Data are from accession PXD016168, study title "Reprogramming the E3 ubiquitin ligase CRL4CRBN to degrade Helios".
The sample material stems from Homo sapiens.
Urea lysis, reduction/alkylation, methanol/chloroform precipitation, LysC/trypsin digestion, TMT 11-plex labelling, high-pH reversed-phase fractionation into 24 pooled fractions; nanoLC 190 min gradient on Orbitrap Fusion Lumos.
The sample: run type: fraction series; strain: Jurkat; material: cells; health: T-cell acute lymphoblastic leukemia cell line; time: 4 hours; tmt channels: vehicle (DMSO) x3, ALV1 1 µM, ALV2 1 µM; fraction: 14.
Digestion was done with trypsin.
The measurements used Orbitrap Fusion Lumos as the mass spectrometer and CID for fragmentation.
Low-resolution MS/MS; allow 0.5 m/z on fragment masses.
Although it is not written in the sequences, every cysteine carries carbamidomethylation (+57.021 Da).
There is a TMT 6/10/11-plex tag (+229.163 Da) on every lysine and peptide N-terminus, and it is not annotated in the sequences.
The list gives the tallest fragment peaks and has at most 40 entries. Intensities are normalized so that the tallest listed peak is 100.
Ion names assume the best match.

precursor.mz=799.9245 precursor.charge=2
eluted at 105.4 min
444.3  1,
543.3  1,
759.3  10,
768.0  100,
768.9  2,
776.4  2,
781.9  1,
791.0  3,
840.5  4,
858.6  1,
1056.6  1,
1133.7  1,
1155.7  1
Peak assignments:
b2 +TI: 444.3
b5 +VTD: 759.3
b6 +V: 858.6
b8 +FQ: 1133.7
precursor-18^2: 791.0
Best match: TIVTDVFQGSM(ox)R
Confidence: 0.90
Other contenders: none
Precursor error: +0.5 ppm | Matched intensity: 12% | Bond coverage: 4 of 11 | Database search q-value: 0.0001 | Protein: Ubiquitin carboxyl-terminal hydrolase 39 (USP39, Q53GS9) | Protein positions: 343-354 | Organism: Homo sapiens | Neutral mass: 1597.834 Da